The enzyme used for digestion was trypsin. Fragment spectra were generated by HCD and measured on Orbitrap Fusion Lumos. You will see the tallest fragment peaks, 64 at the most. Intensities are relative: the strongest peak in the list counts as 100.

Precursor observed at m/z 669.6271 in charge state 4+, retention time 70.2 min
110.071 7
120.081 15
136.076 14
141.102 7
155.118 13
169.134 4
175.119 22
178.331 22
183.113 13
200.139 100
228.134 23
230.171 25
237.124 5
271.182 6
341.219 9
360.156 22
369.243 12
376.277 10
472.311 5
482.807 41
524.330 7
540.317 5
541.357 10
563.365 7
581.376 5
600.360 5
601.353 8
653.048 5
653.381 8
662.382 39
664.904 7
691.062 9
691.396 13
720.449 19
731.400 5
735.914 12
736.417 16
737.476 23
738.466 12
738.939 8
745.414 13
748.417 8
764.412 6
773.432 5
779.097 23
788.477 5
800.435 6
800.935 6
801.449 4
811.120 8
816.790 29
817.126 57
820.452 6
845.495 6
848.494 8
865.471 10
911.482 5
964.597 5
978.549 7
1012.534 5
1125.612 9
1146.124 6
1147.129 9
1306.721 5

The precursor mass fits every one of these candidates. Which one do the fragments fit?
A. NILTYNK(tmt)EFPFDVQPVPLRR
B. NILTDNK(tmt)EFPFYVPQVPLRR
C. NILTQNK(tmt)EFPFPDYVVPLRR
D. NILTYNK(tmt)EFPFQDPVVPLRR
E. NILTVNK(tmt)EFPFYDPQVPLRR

The answer is A, NILTYNK(tmt)EFPFDVQPVPLRR.

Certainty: confident, 99%
What each peak is:
200.139 → a2+
817.126 → y18+++ isotope
482.807 → y8++
662.382 → y11++
816.790 → y18+++
230.171 → whole tag
779.097 → y17+++
228.134 → b2+
737.476 → y6+
175.119 → y1+
360.156 → PFD internal
720.449 → y6-NH3+
736.417 → TYNK(tmt) internal
120.081 → imm F
136.076 → imm Y
745.414 → y16+++
691.396 → y15+++ isotope
735.914 → y12++
369.243 → y6++
541.357 → y4+
691.062 → y15+++
341.219 → b3+
748.417 → NK(tmt)EF internal
601.353 → NK(tmt)E internal
653.381 → y11-H2O++
563.365 → PVPLR internal
524.330 → y4-NH3+
800.935 → y13++ isotope
764.412 → YNK(tmt)E internal
271.182 → y4++
800.435 → y13++
1306.721 → y11-NH3+
964.597 → y8+
540.317 → y9++
653.048 → y14+++
472.311 → NK(tmt) internal